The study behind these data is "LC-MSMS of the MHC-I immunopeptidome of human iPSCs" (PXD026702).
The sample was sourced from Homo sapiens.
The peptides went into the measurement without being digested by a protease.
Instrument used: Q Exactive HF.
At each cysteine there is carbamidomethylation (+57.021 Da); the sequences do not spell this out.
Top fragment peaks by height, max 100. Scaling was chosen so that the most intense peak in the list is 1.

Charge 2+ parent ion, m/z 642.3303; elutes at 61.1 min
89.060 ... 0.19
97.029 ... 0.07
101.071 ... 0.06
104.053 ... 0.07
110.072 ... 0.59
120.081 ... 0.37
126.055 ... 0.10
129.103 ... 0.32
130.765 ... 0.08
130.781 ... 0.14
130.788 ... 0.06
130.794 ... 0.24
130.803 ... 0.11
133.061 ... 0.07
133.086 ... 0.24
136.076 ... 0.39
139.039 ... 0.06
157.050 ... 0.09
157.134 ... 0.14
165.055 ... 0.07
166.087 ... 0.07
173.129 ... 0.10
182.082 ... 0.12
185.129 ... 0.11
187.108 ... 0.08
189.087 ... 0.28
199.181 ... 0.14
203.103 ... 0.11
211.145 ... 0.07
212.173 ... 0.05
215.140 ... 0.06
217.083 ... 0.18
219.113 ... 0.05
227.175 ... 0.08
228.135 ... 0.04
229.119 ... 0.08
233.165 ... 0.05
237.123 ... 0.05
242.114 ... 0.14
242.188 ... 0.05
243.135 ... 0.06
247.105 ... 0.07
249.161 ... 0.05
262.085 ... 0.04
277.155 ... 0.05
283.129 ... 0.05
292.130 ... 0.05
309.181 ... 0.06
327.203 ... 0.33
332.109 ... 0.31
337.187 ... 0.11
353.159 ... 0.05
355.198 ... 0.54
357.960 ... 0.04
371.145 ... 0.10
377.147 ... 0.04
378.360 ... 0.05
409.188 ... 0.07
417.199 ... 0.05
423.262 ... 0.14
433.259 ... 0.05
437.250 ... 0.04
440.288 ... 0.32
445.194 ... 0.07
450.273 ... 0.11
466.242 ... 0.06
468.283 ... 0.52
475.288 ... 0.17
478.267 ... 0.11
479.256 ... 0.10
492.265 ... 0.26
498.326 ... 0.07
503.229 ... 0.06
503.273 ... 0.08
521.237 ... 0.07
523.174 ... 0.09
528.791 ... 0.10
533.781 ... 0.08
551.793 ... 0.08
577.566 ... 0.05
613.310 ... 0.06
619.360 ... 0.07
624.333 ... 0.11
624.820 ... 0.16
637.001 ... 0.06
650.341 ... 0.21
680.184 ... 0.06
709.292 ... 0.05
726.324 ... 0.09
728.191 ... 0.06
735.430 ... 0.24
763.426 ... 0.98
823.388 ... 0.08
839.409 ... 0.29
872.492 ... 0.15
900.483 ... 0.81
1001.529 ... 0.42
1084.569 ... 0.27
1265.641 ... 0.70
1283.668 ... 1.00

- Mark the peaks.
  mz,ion
182.082,y1 +Y
283.129,y2 +T
521.237,y4 +HT
503.273,b4
650.341,b5 +F
763.426,b6 +L
900.483,b7 +H
1001.529,b8 +T
551.793,b9^2+ +T
503.229,y4-18
492.265,b8-18^2+
1084.569,b9-18
735.430,a6
872.492,a7
101.071,imm Q
110.072,imm H
120.081,imm F
136.076,imm Y

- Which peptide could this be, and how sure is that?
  {"RQAFFLHTTY": 0.99}

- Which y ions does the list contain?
  y1, y2 and y4.

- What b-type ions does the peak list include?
  b4, b5, b6, b7, b8 and b9.

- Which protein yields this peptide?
  Metastasis-associated protein MTA3 (MTA3, Q9BTC8), residues 465 to 474.

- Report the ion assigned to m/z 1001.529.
  mz=1001.529; ion=b8; description=the first 8 residues (RQAFFLHT), charge 1+